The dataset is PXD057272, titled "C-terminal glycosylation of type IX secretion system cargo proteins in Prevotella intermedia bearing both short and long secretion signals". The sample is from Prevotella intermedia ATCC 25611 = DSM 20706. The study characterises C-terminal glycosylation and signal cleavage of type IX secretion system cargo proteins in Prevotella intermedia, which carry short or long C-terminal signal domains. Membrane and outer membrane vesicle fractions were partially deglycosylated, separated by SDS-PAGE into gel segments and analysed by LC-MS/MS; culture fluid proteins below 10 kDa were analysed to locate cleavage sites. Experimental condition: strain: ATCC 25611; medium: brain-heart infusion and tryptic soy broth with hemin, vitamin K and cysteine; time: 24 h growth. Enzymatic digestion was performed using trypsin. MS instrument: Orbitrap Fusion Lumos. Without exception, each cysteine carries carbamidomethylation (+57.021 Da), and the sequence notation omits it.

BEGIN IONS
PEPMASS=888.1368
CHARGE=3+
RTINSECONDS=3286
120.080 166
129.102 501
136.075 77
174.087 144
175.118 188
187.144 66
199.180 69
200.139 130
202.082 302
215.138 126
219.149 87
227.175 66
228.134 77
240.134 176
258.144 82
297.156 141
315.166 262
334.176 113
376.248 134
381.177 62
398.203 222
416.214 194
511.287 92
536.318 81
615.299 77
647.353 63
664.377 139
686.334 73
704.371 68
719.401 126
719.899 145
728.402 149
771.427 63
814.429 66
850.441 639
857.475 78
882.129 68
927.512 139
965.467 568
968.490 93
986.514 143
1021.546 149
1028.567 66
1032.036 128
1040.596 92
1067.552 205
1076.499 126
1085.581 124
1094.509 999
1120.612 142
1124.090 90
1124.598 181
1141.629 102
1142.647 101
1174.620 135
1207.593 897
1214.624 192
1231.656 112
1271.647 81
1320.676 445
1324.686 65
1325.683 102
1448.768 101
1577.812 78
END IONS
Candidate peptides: {"NSLTLAKEEVEKLIEDGEQYVVR": "99%"}
Elemental formula: C116H192N30O41
Mass error: +0.9 ppm
Explained intensity: 76%
Bonds covered: 17 of 22
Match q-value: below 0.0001
Observed mass: 2661.389 Da
Peak assignments: 136.075: imm. Y, 174.087: a2, 175.118: y1, 187.144: int LT-CO, 199.180: int LI-CO, 200.139: int AK, 202.082: b2, 215.138: int LT, 227.175: int LI, 240.134: int KE-H2O, 258.144: int KE, 297.156: b3-H2O, 315.166: b3, 398.203: b4-H2O, 416.214: b4, 511.287: b5-H2O, 536.318: y4, 647.353: y5-NH3, 664.377: y5, 719.401: b13-H2O++, 719.899: b13-H2O++ 13C, 728.402: b13++, 850.441: y7, 857.475: b8, 882.129: prec-H2O+++, 965.467: y8, 986.514: b9, 1032.036: y17++, 1067.552: y18++, 1076.499: y9-H2O, 1085.581: b10, 1094.509: y9, 1124.090: y19++, 1124.598: y19++ 13C, 1174.620: y20++, 1207.593: y10, 1214.624: b11, 1320.676: y11, 1325.683: b12-NH3, 1448.768: y12, 1577.812: y13